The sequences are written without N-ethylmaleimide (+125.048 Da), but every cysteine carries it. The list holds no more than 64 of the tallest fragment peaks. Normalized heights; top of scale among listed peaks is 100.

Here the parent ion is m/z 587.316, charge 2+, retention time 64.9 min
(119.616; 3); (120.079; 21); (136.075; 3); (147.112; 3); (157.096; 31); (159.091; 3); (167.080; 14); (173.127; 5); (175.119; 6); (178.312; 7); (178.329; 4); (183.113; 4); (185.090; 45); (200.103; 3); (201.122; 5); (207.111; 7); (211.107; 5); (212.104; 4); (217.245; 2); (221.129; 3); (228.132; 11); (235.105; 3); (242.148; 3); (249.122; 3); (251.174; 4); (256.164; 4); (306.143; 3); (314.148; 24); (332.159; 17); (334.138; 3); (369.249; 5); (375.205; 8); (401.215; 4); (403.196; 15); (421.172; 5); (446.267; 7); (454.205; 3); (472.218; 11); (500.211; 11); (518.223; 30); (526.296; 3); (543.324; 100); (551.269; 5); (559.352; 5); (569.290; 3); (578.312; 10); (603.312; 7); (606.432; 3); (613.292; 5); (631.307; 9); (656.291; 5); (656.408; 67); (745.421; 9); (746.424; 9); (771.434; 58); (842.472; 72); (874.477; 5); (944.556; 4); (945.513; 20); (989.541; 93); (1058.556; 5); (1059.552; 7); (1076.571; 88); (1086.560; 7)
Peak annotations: y1+ +R = 175.119, y4+ +TGL = 446.267, y5+ +P = 543.324, y6+ +L = 656.408, y7+ +D = 771.434, y8+ +A = 842.472, y9+ +F = 989.541, y10+ +S = 1076.571, b2+ +PS = 185.090, b3+ +F = 332.159, b4+ +A = 403.196, b5+ +D = 518.223, b6+ +L = 631.307, y5-NH3+ = 526.296, y10-H2O+ = 1058.556, y10-NH3+ = 1059.552, b2-H2O+ = 167.080, b3-H2O+ = 314.148, b5-H2O+ = 500.211, b6-H2O+ = 613.292, a2+ = 157.096, a6+ = 603.312, p-H2O++ = 578.312, internal-SFA = 306.143, internal-FAD = 334.138, internal-SFAD = 421.172, immonium F = 120.079
Best hit: PSFADLPTGLR
Certainty: 0.99
Runners-up: none close
Modifications: none; Explained intensity: 80%; Cleavages seen: 8 of 10; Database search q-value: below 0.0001; Observed mass: 1172.617 Da; Order taken from the database: T8-L10

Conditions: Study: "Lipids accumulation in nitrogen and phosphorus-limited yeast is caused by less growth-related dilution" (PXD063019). The study's record names Yarrowia lipolytica and Rhodotorula toruloides. Conditions of this sample: strain: IFO0880; material: cells; method: label-free data-dependent acquisition, Orbitrap Fusion Lumos. Protease used: trypsin. The peptide ions were fragmented by HCD.